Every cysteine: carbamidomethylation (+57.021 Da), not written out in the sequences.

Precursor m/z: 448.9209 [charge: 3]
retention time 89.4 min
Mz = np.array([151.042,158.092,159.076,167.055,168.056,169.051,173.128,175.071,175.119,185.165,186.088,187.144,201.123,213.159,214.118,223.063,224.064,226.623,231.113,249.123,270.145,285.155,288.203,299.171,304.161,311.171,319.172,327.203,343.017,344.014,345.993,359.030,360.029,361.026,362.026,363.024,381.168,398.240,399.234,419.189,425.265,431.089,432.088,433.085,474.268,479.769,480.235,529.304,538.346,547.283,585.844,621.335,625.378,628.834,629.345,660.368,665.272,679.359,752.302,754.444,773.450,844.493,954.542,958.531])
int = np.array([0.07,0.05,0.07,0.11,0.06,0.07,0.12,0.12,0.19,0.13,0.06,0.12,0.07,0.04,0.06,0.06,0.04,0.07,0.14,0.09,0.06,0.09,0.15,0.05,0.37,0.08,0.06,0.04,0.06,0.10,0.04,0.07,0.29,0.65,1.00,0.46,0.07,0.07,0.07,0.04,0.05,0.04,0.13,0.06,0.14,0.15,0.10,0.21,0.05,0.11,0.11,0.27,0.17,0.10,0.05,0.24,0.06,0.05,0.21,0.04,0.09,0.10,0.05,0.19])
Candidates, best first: {"SSLVNAILKDER": "99%"}
Theoretical neutral mass: 1343.7409 Da
Protein's organism: Aquifex aeolicus
Observed mass: 1343.741 Da
Stretches of unproven order: none
Ion assignments: 158.092 (y1-NH3); 175.071 (b2); 175.119 (y1); 270.145 (b3-H2O); 285.155 (internal VNA); 299.171 (internal NAI); 304.161 (y2); 327.203 (internal LVN); 398.240 (internal LVNA); 419.189 (y3); 479.769 (y8^2); 529.304 (y9^2); 547.283 (y4); 585.844 (y10^2); 660.368 (y5); 773.450 (y6); 844.493 (y7); 958.531 (y8)

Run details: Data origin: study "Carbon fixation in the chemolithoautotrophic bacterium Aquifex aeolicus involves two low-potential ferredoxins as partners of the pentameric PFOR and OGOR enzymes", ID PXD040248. Sampled organism(s): Aquifex aeolicus. Experimental condition: strain: VF5; material: cells; medium: SME mineral medium with H2/CO2 and thiosulfate; time: late exponential phase; extract: soluble fraction. Digest: trypsin. For these measurements the instrument was Q Exactive and fragmentation was done by HCD.